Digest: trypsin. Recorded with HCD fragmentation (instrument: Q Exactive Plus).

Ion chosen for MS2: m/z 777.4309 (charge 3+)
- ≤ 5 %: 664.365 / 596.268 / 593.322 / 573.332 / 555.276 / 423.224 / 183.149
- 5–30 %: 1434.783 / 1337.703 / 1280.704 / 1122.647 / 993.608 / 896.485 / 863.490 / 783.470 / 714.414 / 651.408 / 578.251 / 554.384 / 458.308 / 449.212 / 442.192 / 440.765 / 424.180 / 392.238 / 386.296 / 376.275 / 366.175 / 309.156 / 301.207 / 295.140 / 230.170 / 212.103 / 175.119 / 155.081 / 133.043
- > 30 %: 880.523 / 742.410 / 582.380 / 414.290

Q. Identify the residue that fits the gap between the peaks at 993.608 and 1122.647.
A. That is a gap of 129.039, so it matches glutamate (E) (residue mass 129.043).

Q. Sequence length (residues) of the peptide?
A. Residue count: 21.

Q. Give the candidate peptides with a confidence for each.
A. (+229.16)-ALPAC(+57.02)PGPGGTELPPLDAVLR - 99%

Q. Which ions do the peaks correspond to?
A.
175.119: y(1)
458.308: y(4)
573.332: y(5)
783.470: y(7)
392.238: y(7)^2
880.523: y(8)
440.765: y(8)^2
993.608: y(9)
1122.647: y(10)
1434.783: y(14)
301.207: b(1)
414.290: b(2)
582.380: b(4)
742.410: b(5)
896.485: b(7)
863.490: y(8)-NH3
386.296: a(2)
554.384: a(4)
714.414: a(5)
155.081: internal PG
212.103: internal GPG
309.156: internal PGPG
366.175: internal PGPGG
423.224: internal PPLD
442.192: internal PGGTE
555.276: internal PGGTEL
133.043: imm C(cam)
230.170: whole tag